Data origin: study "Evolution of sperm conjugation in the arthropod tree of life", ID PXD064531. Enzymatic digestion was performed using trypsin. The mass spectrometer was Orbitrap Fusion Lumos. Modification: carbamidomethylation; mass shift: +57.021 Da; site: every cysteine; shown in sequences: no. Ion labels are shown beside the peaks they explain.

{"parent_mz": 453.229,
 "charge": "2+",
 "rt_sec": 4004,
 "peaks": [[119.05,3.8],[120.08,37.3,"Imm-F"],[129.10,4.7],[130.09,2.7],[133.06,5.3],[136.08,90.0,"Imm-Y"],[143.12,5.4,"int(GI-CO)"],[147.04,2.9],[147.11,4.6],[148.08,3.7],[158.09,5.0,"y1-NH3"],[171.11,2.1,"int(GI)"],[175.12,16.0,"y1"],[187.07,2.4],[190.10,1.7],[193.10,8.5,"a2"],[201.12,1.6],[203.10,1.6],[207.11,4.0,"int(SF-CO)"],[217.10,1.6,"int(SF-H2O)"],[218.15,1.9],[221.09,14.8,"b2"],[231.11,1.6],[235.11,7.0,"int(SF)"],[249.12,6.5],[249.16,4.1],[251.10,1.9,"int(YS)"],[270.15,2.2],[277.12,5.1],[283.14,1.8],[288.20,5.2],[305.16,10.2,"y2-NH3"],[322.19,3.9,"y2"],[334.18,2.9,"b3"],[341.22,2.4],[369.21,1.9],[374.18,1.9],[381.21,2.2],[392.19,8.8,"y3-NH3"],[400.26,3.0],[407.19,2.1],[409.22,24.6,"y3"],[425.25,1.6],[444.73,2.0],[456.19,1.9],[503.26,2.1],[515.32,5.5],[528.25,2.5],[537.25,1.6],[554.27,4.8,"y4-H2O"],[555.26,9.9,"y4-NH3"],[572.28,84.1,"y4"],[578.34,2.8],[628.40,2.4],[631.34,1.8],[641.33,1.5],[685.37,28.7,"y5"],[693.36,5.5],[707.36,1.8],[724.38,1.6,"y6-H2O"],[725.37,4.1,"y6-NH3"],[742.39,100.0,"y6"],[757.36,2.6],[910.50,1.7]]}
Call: YGIYSFR, 99%
Chemical formula: C44H60N10O11; Monoisotopic mass: 904.4443 Da; Bond coverage: 6 of 6; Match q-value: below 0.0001; Precursor neutral mass: 904.443 Da; Residues whose order the peaks leave open: none